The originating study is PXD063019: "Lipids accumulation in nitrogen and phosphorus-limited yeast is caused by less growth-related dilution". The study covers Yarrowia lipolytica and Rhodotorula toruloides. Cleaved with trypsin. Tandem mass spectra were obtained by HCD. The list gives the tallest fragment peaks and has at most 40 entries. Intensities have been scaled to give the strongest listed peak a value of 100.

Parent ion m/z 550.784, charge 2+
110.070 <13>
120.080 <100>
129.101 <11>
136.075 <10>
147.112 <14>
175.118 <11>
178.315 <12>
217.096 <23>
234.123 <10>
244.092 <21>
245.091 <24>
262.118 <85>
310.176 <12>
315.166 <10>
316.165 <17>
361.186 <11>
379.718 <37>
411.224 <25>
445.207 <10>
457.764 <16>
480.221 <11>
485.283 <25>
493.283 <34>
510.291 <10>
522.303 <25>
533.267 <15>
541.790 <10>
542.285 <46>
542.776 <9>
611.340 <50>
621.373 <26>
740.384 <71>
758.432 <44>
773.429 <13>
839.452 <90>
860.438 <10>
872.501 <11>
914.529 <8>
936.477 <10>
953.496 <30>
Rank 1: FNVETVTYK
Estimated probability: 99%
Elemental formula: C51H77N11O16; Monoisotopic mass: 1099.5550 Da; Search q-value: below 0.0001; Peptide ends: one end was not made by the enzyme; Order taken from the database: none
Fragment annotation: 147.11 y1, 310.18 y2, 411.22 y3, 510.29 y4, 611.34 y5, 740.38 y6, 839.45 y7, 953.50 y8, 262.12 b2, 361.19 b3, 129.10 y1-18, 936.48 y8-17, 245.09 b2-17, 234.12 a2, 120.08 imm(F), 136.08 imm(Y)